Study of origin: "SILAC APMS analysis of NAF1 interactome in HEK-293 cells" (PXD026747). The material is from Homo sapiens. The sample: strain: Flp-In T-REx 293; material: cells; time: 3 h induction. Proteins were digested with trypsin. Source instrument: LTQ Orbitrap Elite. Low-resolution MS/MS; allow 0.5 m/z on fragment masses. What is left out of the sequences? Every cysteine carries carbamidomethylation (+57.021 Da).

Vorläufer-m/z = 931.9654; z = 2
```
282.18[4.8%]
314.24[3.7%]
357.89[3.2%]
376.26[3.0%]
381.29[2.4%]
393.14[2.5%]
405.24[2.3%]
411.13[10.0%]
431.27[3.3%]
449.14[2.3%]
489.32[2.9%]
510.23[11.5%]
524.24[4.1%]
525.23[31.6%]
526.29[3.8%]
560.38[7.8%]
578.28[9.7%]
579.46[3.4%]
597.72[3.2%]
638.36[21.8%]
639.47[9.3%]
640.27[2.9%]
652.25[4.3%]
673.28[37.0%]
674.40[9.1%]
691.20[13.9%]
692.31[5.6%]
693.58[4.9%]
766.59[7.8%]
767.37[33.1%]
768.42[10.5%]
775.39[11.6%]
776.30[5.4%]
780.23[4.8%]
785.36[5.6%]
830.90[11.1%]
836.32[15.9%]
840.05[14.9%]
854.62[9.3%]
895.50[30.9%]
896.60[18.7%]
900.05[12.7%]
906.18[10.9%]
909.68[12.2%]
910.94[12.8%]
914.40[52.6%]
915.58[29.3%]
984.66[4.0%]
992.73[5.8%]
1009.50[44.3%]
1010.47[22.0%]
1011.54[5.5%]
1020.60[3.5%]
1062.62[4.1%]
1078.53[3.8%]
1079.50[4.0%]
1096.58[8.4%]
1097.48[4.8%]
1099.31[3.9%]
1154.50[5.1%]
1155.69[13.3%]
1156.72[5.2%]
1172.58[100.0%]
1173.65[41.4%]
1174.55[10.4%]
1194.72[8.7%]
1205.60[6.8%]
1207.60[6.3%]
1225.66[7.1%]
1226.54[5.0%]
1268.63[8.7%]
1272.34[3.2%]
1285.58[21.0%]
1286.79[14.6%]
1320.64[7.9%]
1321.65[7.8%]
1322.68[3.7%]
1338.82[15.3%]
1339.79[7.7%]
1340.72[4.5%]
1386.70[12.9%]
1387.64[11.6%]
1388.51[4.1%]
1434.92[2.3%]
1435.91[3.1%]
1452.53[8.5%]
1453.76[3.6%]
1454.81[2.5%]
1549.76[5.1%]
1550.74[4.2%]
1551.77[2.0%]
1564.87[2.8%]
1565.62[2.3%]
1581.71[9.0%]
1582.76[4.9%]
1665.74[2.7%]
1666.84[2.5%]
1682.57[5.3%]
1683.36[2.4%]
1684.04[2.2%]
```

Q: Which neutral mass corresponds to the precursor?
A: 1861.916 Da. Working: subtract the proton mass 1.00728 from the m/z, then multiply by 2.

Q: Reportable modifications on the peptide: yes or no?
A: Yes, it carries a heavy SILAC label on R15.

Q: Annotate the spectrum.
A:
- y2 +TR(+6.02), 282.18
- y3 +E, 411.13
- y4 +N, 525.23
- y5 +L, 638.36
- y6 +E, 767.37
- y7 +Q, 895.50
- y8 +N, 1009.50
- y9 +Y, 1172.58
- y10 +I, 1285.58
- y11 +T, 1386.70
- y12 +Y, 1549.76
- y12 2+, 775.39
- y13 2+ +E, 840.05
- b3 +ALE, 314.24
- b5 +YT, 578.28
- b9, 1096.58
- b10 +E, 1225.66
- b13 +LNE, 1581.71
- y3-H2O, 393.14
- y9-H2O, 1154.50
- y10-NH3, 1268.63
- y13-H2O 2+, 830.90
- b5-H2O, 560.38
- b6-H2O, 673.28
- b7-H2O, 836.32
- b9-H2O, 1078.53
- b9-NH3, 1079.50
- b10-H2O, 1207.60
- b11-H2O, 1320.64
- b14-NH3, 1665.74
- a4, 449.14
- y4 isotope, 526.29
- b5 isotope, 579.46
- y5 isotope, 639.47
- b6-H2O isotope, 674.40
- y6 isotope, 768.42
- y8 isotope, 1010.47
- b9 isotope, 1097.48
- y9 isotope, 1173.65
- b10 isotope, 1226.54
- y11 isotope, 1387.64
- y12 isotope, 1550.74
- b13 isotope, 1582.76
- b14-NH3 isotope, 1666.84

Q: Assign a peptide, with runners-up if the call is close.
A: ALEYTIYNQELNETR(+6.02) [99%]

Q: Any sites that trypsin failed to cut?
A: None present.